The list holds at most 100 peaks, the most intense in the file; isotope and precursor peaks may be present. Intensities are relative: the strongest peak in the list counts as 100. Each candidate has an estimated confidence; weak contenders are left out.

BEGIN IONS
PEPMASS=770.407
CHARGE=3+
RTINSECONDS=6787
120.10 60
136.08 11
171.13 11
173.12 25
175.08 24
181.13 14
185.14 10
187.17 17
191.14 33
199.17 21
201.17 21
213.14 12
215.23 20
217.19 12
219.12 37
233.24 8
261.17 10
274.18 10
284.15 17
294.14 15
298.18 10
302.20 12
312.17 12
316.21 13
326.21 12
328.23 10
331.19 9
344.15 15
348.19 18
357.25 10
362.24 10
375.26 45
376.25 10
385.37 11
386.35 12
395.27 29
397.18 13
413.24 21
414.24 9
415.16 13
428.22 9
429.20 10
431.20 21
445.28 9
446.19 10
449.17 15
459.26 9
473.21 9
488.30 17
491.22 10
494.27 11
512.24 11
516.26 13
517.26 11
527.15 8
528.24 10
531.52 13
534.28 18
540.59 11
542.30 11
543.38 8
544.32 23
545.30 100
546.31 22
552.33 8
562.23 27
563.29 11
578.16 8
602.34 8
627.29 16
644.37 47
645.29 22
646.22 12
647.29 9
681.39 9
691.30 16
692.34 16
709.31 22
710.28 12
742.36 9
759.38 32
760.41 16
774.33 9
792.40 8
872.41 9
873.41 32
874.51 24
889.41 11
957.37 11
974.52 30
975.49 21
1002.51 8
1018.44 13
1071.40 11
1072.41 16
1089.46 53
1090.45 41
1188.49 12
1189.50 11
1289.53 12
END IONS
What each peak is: 120.10 immonium F | 175.08 y1 | 191.14 a2 | 219.12 b2 | 274.18 y2 | 348.19 b3 | 375.26 y3 | 376.25 y3 M+1 | 431.20 b4-H2O | 449.17 b4 | 488.30 y4 | 528.24 y5-NH3 | 534.28 a5 | 545.30 y5 | 546.31 y5 M+1 | 562.23 b5 | 563.29 b5 M+1 | 644.37 y6 | 691.30 b6-H2O | 709.31 b6 | 710.28 b6 M+1 | 742.36 y7-NH3 | 759.38 y7 | 760.41 y7 M+1 | 873.41 y8 | 889.41 b8-H2O | 974.52 y9 | 975.49 y9 M+1 | 1002.51 b9-H2O | 1018.44 b19++ | 1089.46 y10 | 1090.45 y10 M+1 | 1188.49 y11
Proposed peptide: FAETLFPTITVDTNDVGITVR, 0.99
Modified residues: none; Formula: C104H165N25O34; Matched intensity: 50%; Bond coverage: 16 of 20; Measured neutral mass: 2308.199 Da; Residues the ladder does not order: F1-A2, P7-T10

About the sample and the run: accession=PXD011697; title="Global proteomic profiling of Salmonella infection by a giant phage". The origin of the sample is Salmonella phage SPN3US. Digestion of the proteins employed trypsin. Instrument | Orbitrap Fusion Lumos. Low-resolution MS/MS; allow 0.5 m/z on fragment masses.